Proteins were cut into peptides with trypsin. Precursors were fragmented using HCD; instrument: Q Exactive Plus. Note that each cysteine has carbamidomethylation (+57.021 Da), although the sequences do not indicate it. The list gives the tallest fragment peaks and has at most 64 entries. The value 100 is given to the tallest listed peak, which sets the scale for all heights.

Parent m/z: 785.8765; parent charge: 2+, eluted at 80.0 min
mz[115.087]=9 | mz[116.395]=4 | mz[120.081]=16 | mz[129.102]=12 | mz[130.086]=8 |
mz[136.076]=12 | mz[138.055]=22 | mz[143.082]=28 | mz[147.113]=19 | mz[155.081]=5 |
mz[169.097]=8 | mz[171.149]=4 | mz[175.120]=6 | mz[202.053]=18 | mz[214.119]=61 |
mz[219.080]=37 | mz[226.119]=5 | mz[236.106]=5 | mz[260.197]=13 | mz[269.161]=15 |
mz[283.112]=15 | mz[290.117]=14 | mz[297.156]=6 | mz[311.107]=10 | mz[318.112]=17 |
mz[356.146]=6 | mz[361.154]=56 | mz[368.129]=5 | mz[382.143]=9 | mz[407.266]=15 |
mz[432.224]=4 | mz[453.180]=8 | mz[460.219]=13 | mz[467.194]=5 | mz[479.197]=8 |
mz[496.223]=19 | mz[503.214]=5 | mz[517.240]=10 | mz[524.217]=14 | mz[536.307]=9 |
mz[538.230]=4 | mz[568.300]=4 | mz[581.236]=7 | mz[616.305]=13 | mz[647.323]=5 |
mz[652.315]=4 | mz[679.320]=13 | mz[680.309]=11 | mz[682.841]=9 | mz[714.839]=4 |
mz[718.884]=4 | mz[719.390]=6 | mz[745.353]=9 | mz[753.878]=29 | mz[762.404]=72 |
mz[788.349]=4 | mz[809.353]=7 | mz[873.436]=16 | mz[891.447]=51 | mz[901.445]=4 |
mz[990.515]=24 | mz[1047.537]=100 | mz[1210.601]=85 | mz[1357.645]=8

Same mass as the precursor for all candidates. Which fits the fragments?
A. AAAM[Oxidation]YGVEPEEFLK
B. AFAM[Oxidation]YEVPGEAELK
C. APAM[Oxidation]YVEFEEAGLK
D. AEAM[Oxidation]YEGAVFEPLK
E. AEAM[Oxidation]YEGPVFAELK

A

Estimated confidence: secure, 99%
Peak identities:
* 147.11 = y1
* 260.20 = y2
* 407.27 = y3
* 536.31 = y4
* 762.40 = y6
* 891.45 = y7
* 990.52 = y8
* 1047.54 = y9
* 1210.60 = y10
* 1357.65 = y11
* 679.32 = y11++
* 714.84 = y12++
* 143.08 = b2
* 214.12 = b3
* 361.15 = b4
* 524.22 = b5
* 581.24 = b6
* 680.31 = b7
* 809.35 = b8
* 129.10 = y1-H2O
* 130.09 = y1-NH3
* 873.44 = y7-H2O
* 647.32 = y11-CH4SO++
* 682.84 = y12-CH4SO++
* 297.16 = b4-CH4SO
* 460.22 = b5-CH4SO
* 517.24 = b6-CH4SO
* 616.31 = b7-CH4SO
* 745.35 = b8-CH4SO
* 115.09 = a2
* 496.22 = a5
* 652.32 = a7
* 753.88 = p-CH4SO++
* 219.08 = internal-AM[Oxidation]
* 283.11 = internal-M[Oxidation]Y-CO
* 290.12 = internal-AAM[Oxidation]
* 311.11 = internal-M[Oxidation]Y
* 356.15 = internal-EPE
* 368.13 = internal-M[Oxidation]YG
* 382.14 = internal-AM[Oxidation]Y
* 453.18 = internal-AAM[Oxidation]Y
* 467.19 = internal-M[Oxidation]YGV
* 503.21 = internal-PEEF
* 120.08 = imm. F
* 136.08 = imm. Y